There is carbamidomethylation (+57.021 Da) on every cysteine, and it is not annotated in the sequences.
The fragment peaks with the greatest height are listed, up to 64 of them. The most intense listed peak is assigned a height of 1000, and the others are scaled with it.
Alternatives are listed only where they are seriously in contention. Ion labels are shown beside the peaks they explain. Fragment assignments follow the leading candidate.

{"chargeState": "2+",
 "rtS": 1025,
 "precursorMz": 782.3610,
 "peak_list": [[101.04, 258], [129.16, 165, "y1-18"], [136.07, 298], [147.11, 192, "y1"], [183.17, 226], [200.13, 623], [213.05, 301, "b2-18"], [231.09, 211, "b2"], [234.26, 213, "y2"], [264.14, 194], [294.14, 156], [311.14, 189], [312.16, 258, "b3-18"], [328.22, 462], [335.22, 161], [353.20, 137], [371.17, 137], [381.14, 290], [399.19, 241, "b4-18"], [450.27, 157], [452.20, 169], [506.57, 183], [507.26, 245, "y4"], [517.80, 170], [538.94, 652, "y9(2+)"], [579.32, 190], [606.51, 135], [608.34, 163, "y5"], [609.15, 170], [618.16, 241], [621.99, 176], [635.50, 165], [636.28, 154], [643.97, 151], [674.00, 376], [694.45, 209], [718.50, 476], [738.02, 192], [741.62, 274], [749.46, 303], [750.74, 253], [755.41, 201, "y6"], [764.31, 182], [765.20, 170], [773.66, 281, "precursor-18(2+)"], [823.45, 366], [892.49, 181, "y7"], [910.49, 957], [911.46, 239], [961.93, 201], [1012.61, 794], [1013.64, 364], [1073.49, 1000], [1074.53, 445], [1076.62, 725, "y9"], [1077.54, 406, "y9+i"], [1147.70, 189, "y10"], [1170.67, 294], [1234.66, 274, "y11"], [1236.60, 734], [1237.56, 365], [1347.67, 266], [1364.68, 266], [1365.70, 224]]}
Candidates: {"ETVSAPSHM(ox)TCLSK": 0.99}
Modified residues: oxidation on M9; Theoretical neutral mass: 1562.7069 Da; Precursor error: +0.4 ppm; Intensity explained: 26%; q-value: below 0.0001; Source protein: Translation elongation factor 2 family protein, putative (TGME49_205470, S8F5K7); Location: 675-688; Protein's organism: Toxoplasma gondii; Observed mass: 1562.707 Da

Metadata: Sample from Toxoplasma gondii. Protease for the digest: trypsin. Data were collected on Orbitrap Eclipse. Fragment masses are of low resolution, good to about 0.5 m/z.